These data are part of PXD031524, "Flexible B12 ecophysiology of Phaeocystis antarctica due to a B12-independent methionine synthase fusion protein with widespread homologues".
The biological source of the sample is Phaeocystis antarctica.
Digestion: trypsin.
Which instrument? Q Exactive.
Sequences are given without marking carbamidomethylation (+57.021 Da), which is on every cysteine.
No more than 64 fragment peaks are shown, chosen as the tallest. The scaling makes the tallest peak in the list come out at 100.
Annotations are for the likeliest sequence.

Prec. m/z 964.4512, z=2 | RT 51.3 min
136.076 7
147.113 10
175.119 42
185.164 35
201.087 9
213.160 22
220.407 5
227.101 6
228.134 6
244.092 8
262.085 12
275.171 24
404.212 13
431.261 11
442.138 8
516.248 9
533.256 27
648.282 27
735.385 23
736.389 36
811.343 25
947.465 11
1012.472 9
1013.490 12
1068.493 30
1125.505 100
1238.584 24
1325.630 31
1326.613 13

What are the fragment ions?
136.076 imm. Y, 147.113 y1, 185.164 a2, 213.160 b2, 228.134 internal-IGG, 244.092 internal-EN, 262.085 internal-NM[Oxidation], 275.171 y3, 404.212 y4, 533.256 y5, 648.282 y6, 811.343 y7, 1068.493 y10, 1125.505 y11, 1238.584 y12, 1325.630 y13

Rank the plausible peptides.
VLENM[Oxidation]SIGGSLYDEEGAK, 99%

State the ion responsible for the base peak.
It is y11 at m/z 1125.505: the last 11 residues (GGSLYDEEGAK), charge 1+.

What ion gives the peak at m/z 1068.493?
m/z: 1068.493 | Ion: y10 | Description: the last 10 residues (GSLYDEEGAK), charge 1+

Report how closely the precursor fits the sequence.
The deviation from the calculated m/z of 964.4513 is -0.1 ppm.